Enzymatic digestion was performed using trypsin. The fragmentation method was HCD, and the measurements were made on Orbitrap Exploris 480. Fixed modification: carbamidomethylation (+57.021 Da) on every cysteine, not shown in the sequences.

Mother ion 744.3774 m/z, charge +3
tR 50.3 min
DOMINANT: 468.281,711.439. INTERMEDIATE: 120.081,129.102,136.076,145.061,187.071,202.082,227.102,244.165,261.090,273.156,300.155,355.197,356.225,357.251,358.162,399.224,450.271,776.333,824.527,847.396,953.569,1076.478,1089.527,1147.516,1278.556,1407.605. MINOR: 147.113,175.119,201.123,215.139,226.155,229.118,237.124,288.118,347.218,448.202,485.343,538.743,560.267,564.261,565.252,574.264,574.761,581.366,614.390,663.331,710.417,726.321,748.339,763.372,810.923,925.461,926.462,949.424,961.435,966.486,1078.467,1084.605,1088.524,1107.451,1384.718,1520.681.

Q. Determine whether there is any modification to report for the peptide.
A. No.

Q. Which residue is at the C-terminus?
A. Residue: lysine (K).

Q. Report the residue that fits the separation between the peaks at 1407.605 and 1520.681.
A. The two peaks differ by 113.076; this matches leucine or isoleucine (L/I), residue mass 113.084.

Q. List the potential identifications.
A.
  SGGVFYHVNDAMEIPEKLPK: 99%

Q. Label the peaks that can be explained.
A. y(1) at 147.113; y(2) at 244.165; y(3) at 357.251; y(4) at 485.343; y(5) at 614.390; y(6) at 711.439; y(6)++ at 356.225; y(7) at 824.527; y(8) at 953.569; y(9) at 1084.605; y(12) at 1384.718; y(14)++ at 810.923; b(2) at 145.061; b(3) at 202.082; b(7) at 748.339; b(10) at 1076.478; b(10)++ at 538.743; b(11) at 1147.516; b(11)++ at 574.264; b(12) at 1278.556; b(13) at 1407.605; b(14) at 1520.681; y(1)-H2O at 129.102; y(2)-H2O at 226.155; y(6)-H2O++ at 347.218; y(8)-H2O++ at 468.281; b(11)-H2O++ at 565.252; internal DA at 187.071; internal PE at 227.102; internal ME at 261.090; internal PEK at 355.197; imm F at 120.081; imm Y at 136.076; b(11)++ isotope at 574.761

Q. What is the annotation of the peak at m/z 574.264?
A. m/z 574.264 corresponds to b(11)++, i.e. the first 11 residues (SGGVFYHVNDA), charge 2+.

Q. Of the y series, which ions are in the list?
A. y1, y2, y3, y4, y5, y6, y7, y8, y9, y12 and y14.